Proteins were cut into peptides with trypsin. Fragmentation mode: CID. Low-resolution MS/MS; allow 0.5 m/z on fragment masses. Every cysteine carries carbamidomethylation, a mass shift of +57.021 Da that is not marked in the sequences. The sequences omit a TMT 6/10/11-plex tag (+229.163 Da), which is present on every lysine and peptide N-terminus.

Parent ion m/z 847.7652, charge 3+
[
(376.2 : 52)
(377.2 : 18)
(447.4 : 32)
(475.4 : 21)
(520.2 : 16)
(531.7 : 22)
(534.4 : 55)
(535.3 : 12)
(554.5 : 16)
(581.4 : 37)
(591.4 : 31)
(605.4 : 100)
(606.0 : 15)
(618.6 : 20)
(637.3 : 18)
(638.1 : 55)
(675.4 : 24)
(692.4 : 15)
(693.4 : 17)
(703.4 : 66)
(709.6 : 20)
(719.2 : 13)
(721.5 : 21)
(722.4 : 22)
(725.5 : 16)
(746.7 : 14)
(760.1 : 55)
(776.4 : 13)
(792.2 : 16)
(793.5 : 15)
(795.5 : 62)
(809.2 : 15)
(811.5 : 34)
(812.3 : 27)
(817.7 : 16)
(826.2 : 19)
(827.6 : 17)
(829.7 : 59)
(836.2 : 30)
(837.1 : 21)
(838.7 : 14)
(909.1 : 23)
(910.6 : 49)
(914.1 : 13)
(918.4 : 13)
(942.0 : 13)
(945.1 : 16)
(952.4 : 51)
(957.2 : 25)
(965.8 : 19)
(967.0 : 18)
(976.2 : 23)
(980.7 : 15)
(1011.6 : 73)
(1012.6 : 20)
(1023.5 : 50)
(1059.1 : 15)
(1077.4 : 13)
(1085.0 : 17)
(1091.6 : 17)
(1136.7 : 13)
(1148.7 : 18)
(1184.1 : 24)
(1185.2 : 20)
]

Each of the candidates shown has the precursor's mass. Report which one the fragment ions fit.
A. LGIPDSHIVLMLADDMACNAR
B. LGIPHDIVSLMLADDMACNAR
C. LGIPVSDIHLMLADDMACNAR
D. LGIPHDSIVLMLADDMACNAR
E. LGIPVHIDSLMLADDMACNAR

A fits best. b and y ion matches: 23 for A, 18 for B, 19 for C, 20 for D and 20 for E.

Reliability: firm
Marked peaks: 475.4 [b7^2]; 520.2 [y4]; 581.4 [b9^2]; 591.4 [y5]; 638.1 [b10^2]; 703.4 [b11^2]; 722.4 [y6]; 725.5 [b5]; 760.1 [b12^2]; 795.5 [b13^2]; 909.1 [y16^2]; 910.6 [b15^2]; 952.4 [y8]; 976.2 [b16^2]; 1011.6 [b17^2]; 1023.5 [y9]; 1136.7 [y10]; 1148.7 [b19^2]; 1184.1 [b20^2]